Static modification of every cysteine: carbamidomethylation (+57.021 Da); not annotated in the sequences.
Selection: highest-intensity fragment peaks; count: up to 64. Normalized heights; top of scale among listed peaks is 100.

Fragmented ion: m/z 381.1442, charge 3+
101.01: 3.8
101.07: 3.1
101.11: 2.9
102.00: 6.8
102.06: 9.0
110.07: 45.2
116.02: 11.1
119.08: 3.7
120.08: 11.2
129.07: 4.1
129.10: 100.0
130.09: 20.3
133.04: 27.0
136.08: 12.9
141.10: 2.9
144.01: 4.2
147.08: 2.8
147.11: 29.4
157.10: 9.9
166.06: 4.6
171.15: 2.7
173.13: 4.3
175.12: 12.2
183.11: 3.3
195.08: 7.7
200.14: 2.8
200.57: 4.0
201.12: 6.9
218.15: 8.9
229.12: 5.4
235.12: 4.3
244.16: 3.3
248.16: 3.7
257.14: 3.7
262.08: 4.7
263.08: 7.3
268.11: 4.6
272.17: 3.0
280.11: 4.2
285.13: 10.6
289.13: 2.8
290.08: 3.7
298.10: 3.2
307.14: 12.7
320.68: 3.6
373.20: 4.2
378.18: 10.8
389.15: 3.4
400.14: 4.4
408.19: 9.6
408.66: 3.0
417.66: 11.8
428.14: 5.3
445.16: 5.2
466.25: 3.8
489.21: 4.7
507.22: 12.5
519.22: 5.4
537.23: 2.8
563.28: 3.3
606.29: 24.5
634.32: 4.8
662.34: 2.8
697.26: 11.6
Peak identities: 147.11 -> y1; 307.14 -> y2; 408.19 -> y3; 537.23 -> y4; 697.26 -> y5; 417.66 -> y6++; 445.16 -> b3; 129.10 -> y1-H2O; 130.09 -> y1-NH3; 289.13 -> y2-H2O; 519.22 -> y4-H2O; 408.66 -> y6-H2O++; 133.04 -> a1; 280.11 -> a2; 101.11 -> Imm-K; 102.06 -> Imm-E; 110.07 -> Imm-H; 120.08 -> Imm-F
Top candidate: CFHCETCK
How sure: confident
Competing matches: nothing close
Modified residues: only the fixed ones | Calculated monoisotopic mass: 1140.4151 Da | Matched intensity: 54% | Bonds covered: 6 of 7 | Residues whose order the peaks leave open: C1-F2

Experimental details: Sample species: Homo sapiens. Conditions of this sample: run type: fraction series; strain: MHCC97H; material: cells; health: hepatocellular carcinoma; method: Q Exactive, data-dependent LC-MS/MS. The data were collected using HCD fragmentation.